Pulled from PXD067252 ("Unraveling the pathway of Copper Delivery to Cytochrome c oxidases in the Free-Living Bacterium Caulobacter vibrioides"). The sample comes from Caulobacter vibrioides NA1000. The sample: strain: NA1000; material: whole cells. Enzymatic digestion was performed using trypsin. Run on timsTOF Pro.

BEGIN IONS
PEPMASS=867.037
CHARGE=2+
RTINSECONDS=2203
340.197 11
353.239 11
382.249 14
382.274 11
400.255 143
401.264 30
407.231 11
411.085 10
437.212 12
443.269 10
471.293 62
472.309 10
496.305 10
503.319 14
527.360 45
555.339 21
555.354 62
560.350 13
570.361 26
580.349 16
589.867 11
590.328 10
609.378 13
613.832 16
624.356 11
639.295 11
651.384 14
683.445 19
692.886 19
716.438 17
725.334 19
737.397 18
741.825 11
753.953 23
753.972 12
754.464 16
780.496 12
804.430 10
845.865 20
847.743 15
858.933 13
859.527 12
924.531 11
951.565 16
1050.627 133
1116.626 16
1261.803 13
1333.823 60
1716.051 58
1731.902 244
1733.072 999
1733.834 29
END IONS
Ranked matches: {"LLSQLKPNGVLVAPVGK": "very high, 99%"}
Modifications: none | Elemental formula: C80H141N21O21 | Matched intensity: 65% | Bonds covered: 9 of 16 | Source protein: Protein-L-isoaspartate O-methyltransferase (pcm, B8GX51) | Protein positions: 168-184 | Taxon: Caulobacter vibrioides | Measured neutral mass: 1732.059 Da | Residues the ladder does not order: S3-L5, N8-G9, P14-K17
Assigned peaks: [(1733.072, "precursor"), (400.255, "y4"), (1050.627, "b10"), (555.354, "b5"), (471.293, "y5"), (1333.823, "b13"), (570.361, "y6"), (753.953, "y15²⁺"), (683.445, "b6"), (580.349, "internal PNGVLV"), (951.565, "b9"), (780.496, "b7"), (340.197, "internal KPN"), (589.867, "y12²⁺")]